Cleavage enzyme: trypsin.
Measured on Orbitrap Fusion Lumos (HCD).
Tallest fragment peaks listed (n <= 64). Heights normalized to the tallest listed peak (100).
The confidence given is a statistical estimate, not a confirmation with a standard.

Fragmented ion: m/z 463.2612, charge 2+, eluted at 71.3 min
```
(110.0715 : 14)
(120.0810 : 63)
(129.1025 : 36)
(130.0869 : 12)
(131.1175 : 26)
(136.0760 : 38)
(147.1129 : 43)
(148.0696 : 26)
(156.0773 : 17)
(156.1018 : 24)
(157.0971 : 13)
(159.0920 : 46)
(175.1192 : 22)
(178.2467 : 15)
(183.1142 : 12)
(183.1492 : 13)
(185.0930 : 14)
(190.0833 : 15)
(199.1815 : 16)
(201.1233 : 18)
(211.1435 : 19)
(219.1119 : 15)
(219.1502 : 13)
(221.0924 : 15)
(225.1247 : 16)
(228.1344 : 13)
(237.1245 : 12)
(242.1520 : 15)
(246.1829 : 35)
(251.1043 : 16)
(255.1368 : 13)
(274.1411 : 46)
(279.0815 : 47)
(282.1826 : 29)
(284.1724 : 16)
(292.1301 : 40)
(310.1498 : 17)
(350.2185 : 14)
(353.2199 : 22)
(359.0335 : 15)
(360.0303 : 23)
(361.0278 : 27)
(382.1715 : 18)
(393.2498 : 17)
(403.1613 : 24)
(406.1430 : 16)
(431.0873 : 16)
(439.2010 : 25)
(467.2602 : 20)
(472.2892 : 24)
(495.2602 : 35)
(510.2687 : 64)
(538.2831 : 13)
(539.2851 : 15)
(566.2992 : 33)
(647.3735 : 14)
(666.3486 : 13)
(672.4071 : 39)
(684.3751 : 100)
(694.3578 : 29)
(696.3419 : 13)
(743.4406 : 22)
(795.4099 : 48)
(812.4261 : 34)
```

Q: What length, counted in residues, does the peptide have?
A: 8 residues in total.

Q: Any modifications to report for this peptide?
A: The answer is no.

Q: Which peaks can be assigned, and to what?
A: 147.1129 is y1, 246.1829 is y2, 393.2498 is y3, 684.3751 is y6, 812.4261 is y7, 242.1520 is b2, 129.1025 is y1-H2O, 130.0869 is y1-NH3, 795.4099 is y7-NH3, 225.1247 is b2-NH3, 292.1301 is int(GYA), 439.2010 is int(GYAF), 120.0810 is F immonium, 136.0760 is Y immonium

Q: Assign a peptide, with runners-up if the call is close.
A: IQGYAFVK (prob. 98%)

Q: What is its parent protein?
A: RRM domain-containing protein (tiar-2, Q9U2F5), residues 289 to 296.

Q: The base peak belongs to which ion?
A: m/z 684.3751, ion y6, the last 6 residues (GYAFVK), charge 1+.

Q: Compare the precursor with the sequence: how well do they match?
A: The calculated m/z comes out at 463.2607, for an error of +1.0 ppm.